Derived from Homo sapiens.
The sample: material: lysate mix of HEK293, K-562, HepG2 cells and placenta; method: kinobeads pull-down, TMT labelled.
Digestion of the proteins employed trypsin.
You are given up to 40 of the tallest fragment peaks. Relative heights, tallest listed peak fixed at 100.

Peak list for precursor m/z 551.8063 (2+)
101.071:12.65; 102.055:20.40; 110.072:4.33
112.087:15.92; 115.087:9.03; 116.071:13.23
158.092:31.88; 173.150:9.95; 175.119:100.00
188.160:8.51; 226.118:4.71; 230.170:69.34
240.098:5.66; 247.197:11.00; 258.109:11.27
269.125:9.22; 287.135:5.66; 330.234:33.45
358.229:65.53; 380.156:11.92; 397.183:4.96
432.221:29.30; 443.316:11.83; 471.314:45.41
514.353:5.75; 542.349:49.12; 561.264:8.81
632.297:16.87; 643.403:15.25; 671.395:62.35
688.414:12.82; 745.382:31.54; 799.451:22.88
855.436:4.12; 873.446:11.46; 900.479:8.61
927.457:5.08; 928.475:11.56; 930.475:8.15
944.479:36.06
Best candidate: [TMT6plex]-QLAEQER, probability 0.98
Elemental formula: C43[13C]4H80N13[15N]O16 | Precursor error: -0.1 ppm | Matched intensity: 77% | Cleavages seen: 6 of 6 | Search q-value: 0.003 | Organism: Homo sapiens | Measured neutral mass: 1101.598 Da | Order taken from the database: none
Assignments: 175.12 [y1], 432.22 [y3], 561.26 [y4], 632.30 [y5], 745.38 [y6], 358.23 [b1], 471.31 [b2], 542.35 [b3], 671.40 [b4], 799.45 [b5], 158.09 [y1-NH3], 287.14 [y2-NH3], 330.23 [a1], 443.32 [a2], 514.35 [a3], 240.10 [internal EQ-H2O], 258.11 [internal EQ], 101.07 [immonium Q], 102.06 [immonium E], 112.09 [immonium R-NH3], 230.17 [whole tag]